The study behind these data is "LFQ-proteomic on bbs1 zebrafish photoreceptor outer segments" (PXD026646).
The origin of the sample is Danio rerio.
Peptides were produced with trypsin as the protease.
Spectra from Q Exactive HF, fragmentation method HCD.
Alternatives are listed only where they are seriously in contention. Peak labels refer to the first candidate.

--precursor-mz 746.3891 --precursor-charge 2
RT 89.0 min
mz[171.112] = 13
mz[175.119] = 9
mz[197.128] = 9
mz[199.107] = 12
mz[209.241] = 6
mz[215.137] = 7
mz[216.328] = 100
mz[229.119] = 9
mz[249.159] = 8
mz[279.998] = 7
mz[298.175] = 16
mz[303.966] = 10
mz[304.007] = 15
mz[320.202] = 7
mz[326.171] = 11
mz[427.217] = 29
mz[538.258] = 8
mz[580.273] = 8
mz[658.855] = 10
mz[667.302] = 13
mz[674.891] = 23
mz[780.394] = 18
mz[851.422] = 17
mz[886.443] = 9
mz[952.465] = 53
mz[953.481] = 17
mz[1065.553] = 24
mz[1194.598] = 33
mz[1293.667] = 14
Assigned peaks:
171.112	a_2
175.119	y_1
197.128	internal-PV
199.107	b_2
215.137	internal-IT
229.119	internal-VE
298.175	b_3
326.171	internal-PVE
427.217	b_4
538.258	y_4
667.302	y_5
780.394	y_6
851.422	y_7
952.465	y_8
1065.553	y_9
1194.598	y_10
1293.667	y_11
Plausible peptides:
- TPVEITALEESFR - 0.99
Formula: C66H106N16O23
Theoretical neutral mass: 1490.7617 Da
Intensity explained: 57%
Backbone bonds with an ion: 9 of 12
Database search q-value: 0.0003
From protein: Tubulin polymerization-promoting protein isoform X1 (tppp, A0AC58HI32)
Protein's organism: Danio rerio
Measured neutral mass: 1490.764 Da
Residues the ladder does not order: T1-P2, E10-F12